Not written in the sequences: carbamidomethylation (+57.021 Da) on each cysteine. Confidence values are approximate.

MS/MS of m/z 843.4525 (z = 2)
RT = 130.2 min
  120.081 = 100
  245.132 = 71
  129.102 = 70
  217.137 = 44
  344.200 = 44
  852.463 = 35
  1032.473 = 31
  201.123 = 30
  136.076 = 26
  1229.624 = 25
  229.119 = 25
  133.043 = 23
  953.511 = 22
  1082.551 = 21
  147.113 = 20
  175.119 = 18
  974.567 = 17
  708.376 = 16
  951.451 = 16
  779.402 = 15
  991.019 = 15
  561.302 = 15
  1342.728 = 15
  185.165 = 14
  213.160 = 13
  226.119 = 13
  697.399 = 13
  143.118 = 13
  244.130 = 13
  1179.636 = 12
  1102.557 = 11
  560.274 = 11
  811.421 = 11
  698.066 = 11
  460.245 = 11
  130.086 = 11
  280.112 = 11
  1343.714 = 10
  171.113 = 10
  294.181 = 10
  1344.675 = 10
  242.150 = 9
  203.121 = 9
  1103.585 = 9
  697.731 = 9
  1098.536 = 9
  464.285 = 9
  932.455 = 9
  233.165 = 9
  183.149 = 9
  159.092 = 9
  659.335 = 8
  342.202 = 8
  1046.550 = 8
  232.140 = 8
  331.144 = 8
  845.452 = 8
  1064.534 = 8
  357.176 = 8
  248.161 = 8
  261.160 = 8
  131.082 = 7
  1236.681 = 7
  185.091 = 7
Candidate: MLVLFETPAGYAVFK
Est. probability: 99%
Alternative assignments: none
Explained intensity: 54% | Backbone bonds with an ion: 9 of 14 | Source protein: Nucleolar protein 58 (NEMVEDRAFT_v1g238448, A7RI45) | Protein's organism: Nematostella vectensis | Observed mass: 1684.890 Da | Stretches of unproven order: M1-L2, P8-Y11, A12-V13
Assigned peaks: 120.08 -> imm. F; 245.13 -> b2; 129.10 -> y1-H2O; 217.14 -> a2; 344.20 -> b3; 852.46 -> y8; 136.08 -> imm. Y; 1229.62 -> y11; 953.51 -> y9; 1082.55 -> y10; 147.11 -> y1; 185.17 -> LV-CO internal; 213.16 -> LV internal; 226.12 -> PAG internal; 143.12 -> AV-CO internal; 130.09 -> y1-NH3; 171.11 -> AV internal; 294.18 -> y2; 464.29 -> y4; 233.17 -> LF-CO internal; 1064.53 -> y10-H2O; 261.16 -> LF internal

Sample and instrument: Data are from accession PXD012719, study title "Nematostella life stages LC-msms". Sample: Nematostella vectensis. The proteins were cleaved with trypsin. Fragmentation: HCD; instrument: Q Exactive.